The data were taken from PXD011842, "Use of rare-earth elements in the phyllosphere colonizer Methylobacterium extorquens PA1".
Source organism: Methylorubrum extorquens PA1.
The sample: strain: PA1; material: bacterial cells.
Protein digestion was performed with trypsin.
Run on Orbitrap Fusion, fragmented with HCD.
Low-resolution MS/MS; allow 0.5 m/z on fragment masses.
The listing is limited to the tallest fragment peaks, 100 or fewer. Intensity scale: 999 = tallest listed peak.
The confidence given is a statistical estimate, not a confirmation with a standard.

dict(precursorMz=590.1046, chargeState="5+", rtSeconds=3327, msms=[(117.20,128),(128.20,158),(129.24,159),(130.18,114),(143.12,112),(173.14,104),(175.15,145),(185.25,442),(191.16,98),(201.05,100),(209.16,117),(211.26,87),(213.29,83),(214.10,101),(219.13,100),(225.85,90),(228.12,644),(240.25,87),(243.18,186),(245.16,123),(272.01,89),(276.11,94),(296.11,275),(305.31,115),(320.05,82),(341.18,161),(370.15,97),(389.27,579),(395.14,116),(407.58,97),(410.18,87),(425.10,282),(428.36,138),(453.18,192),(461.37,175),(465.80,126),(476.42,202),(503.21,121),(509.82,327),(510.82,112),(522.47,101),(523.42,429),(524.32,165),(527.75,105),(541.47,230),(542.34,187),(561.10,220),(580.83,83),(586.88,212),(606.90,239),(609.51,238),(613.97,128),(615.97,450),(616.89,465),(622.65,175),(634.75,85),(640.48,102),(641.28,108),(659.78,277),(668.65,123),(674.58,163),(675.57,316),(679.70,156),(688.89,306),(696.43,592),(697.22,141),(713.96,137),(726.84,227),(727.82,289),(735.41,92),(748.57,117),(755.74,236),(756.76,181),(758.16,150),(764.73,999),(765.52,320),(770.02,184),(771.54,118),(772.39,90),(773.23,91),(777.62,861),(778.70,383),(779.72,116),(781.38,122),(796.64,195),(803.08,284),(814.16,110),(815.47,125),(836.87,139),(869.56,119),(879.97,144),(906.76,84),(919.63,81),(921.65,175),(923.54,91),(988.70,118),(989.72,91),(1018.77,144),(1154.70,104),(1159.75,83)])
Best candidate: VQIVTVEDSMSMVHGSGGINKPASPHLR
Certainty: 0.99
Chemical formula: C125H208N38O40S2
Monoisotopic mass: 2945.4851 Da
Matched intensity: 29%
Bonds covered: 11 of 27
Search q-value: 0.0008
Fragment ions: y1 175.15 | b2-17 211.26 | b2 228.12 | y7(2+) 389.27 | y4 522.47 | b5-18 523.42 | b5-18 M+1 524.32 | b5 541.47 | y5 609.51 | y18(3+) 615.97 | b6 640.48 | y15(2+) 764.73 | y7 777.62 | y7 M+1 778.70 | y16(2+) 814.16 | y19(2+) 988.70